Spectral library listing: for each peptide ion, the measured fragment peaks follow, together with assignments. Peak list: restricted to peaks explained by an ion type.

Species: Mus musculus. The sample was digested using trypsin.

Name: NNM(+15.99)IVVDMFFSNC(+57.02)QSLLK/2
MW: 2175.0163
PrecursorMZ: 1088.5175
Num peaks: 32
120.081 8 immonium F
129.102 10 y1-H2O+
147.113 8 y1+
212.066 5 b2-NH3+
229.093 34 b2+
233.131 10 int(M(+15.99)I-CO)
260.196 5 y2+
261.129 7 int(M(+15.99)I)
262.084 7 int(NM(+15.99))
312.130 11 b3-CH4SO+
358.114 8 b3-H2O+
359.101 20 b3-NH3+
360.194 8 int(M(+15.99)IV)
376.128 100 b3+
460.313 9 y4+
461.218 11 a4+
472.185 13 b4-NH3+
489.212 38 b4+
571.251 9 b5-NH3+
588.280 17 b5+
748.398 10 y6+
862.447 8 y7+
949.477 19 y8+
1096.547 19 y9+
1243.612 14 y10+
1374.660 13 y11+
1375.658 13 y11+ M+1
1489.689 24 y12+
1588.750 20 y13+
1589.751 25 y13+ M+1
1687.819 11 y14+
1688.810 16 y14+ M+1
Est. probability: 99%

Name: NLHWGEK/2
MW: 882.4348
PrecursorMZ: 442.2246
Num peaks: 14
102.055 24 immonium E
110.072 75 immonium H
129.102 100 y1-H2O+
130.086 36 y1-NH3+
147.113 45 y1+
159.091 18 immonium W
200.139 55 a2+
328.661 21 y5++
333.175 15 y3+
347.181 12 b3-H2O+
365.190 19 b3+
433.704 9 p-NH3++
519.258 32 y4+
656.314 46 y5+
Est. probability: 95%

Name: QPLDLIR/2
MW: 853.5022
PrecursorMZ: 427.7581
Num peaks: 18
158.092 7 y1-NH3+
175.119 49 y1+
199.180 27 int(LI-CO)
201.123 11 int(LD-CO)
208.108 23 b2-H2O+
209.092 23 b2-NH3+
227.175 9 int(LI)
229.116 10 int(LD)
271.177 5 y2-NH3+
288.203 21 y2+
401.287 37 y3+
418.752 100 p-H2O++
436.217 12 b4-H2O+
437.202 14 b4-NH3+
516.313 47 y4+
549.304 8 b5-H2O+
629.399 52 y5+
726.456 5 y6+
Est. probability: 95%